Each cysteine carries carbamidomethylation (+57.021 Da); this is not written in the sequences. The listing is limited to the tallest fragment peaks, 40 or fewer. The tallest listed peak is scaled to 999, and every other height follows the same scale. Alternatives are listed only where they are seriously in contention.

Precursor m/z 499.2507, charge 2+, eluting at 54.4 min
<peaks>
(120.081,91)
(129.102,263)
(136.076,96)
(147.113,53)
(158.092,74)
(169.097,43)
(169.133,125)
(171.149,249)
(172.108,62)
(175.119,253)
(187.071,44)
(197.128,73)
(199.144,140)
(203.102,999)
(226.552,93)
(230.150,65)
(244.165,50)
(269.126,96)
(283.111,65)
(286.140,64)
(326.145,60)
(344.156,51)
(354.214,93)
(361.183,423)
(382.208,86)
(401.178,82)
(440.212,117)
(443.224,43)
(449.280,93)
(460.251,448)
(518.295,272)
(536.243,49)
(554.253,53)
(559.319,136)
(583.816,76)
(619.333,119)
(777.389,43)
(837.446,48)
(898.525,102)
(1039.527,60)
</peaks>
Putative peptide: GGPGLGDIQPS [highly likely]
Modified residues: none
Calculated monoisotopic mass: 996.4876 Da
Error: -0.8 ppm
Intensity explained: 29%
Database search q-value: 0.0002
Protein's organism: Fervidobacterium pennivorans
Precursor neutral mass: 996.487 Da
Specificity: one end was not made by the enzyme
Peak annotations: 203.102 (y2 +PS), 269.126 (b4), 382.208 (b5 +L), 554.253 (b7 +GD), 536.243 (b7-H2O), 777.389 (b9-H2O), 354.214 (a5), 286.140 (int(LGD)), 440.212 (int(PGLGD))

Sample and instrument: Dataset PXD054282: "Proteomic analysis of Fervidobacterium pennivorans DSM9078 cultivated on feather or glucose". The specimen is from Fervidobacterium pennivorans DSM 9078. The proteins were cleaved with trypsin. Data acquired on Orbitrap Exploris 480.